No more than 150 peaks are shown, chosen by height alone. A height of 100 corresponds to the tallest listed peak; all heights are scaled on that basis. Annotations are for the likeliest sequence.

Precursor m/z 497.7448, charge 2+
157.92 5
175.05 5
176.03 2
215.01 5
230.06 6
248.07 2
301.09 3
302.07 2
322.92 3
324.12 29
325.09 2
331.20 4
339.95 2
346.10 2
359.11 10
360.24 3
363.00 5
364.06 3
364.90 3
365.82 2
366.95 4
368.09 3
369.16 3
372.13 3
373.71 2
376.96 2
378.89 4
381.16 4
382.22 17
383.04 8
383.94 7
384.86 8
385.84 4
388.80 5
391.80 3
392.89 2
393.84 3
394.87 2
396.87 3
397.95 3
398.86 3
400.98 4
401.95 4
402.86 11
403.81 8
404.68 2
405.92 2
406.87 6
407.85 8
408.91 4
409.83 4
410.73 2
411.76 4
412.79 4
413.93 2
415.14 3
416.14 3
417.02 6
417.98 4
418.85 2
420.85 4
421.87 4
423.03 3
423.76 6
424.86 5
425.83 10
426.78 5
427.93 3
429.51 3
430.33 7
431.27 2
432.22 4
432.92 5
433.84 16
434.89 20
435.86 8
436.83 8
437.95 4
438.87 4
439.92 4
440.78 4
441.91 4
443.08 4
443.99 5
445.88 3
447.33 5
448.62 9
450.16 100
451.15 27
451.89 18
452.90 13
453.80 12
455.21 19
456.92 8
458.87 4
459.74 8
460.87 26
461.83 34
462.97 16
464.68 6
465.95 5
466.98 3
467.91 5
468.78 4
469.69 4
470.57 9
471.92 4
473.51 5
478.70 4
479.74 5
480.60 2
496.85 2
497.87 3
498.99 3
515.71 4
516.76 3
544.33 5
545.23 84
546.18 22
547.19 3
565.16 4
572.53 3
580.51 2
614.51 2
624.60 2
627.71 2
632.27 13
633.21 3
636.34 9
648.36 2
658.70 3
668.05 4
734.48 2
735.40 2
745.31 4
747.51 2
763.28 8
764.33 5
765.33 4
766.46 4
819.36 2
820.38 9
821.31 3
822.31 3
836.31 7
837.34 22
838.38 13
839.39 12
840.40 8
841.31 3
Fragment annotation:
mz,ion
175.05,y1
331.20,a1
359.11,b1
360.24,b1 13C
450.16,y4
451.15,y4 13C
545.23,b3
546.18,b3 13C
565.16,y5
632.27,b4
633.21,b4 13C
636.34,y6
745.31,b5-H2O
763.28,b5
764.33,b5 13C
820.38,b6
821.31,b6 13C
Likeliest peptide: (tmt)-EADSMGR (99%)
PTMs: a TMT 6/10/11-plex tag on the N-terminus
Molecular formula: C36[13C]4H68N11[15N]O15S
Precursor mass error: -0.2 ppm
Matched intensity: 29%
Backbone bonds with an ion: 6 of 6
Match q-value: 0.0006
Measured neutral mass: 993.475 Da
Residues the ladder does not order: none

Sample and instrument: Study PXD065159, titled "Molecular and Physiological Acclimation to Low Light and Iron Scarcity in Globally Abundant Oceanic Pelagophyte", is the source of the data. The sample material stems from Pelagomonas calceolata. The sample: strain: CCMP1756; material: cells; medium: Aquil synthetic seawater; mixed conditions: iron replete, deplete and resupply at high and low light, day and night, plus pooled reference; fraction: 4. Proteins were subjected to digestion with trypsin. Note that the data were acquired on LTQ Orbitrap Velos with CID fragmentation. Fragment tolerance: 0.5 m/z.